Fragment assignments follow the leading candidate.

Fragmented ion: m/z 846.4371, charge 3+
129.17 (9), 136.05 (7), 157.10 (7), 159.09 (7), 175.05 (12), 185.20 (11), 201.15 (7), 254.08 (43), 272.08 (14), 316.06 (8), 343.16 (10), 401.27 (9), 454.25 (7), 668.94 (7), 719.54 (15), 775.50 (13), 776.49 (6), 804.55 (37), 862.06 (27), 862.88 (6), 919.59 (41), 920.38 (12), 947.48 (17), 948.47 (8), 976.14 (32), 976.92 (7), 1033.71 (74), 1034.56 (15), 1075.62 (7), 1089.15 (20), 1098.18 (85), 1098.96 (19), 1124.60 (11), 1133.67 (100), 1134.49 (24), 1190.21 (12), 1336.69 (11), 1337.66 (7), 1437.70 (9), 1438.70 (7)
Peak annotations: 175.05 [y1], 401.27 [y3], 201.15 [y3^2], 775.50 [y6], 947.48 [y8], 1075.62 [y9], 1336.69 [y12], 668.94 [y12^2], 1437.70 [y13], 719.54 [y13^2], 804.55 [y15^2], 862.06 [y16^2], 919.59 [y17^2], 976.14 [y18^2], 1033.71 [y19^2], 1098.18 [y20^2], 1133.67 [y21^2], 1190.21 [y22^2], 159.09 [b2], 272.08 [b3], 343.16 [b4], 157.10 [y1-18], 1089.15 [y20-18^2], 1124.60 [y21-18^2], 254.08 [b3-18], 454.25 [b5-18], 776.49 [y6 isotope], 948.47 [y8 isotope], 1337.66 [y12 isotope], 1438.70 [y13 isotope]
Proposed peptides:
- GTIAEDLN[Deamidated]DGLTGGFKGDNFLLIR (95%)
PTMs: deamidation on N8
Precursor mass error: +3.4 ppm
Bonds covered: 15 of 23
Residues whose order the peaks leave open: G1-T2, G10-L11, G13-F15, G17-D18, N19-L21

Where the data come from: Proteolytic enzyme: trypsin. Fragmentation: HCD; instrument: Orbitrap Fusion. Expect fragment mass errors of up to 0.5 m/z.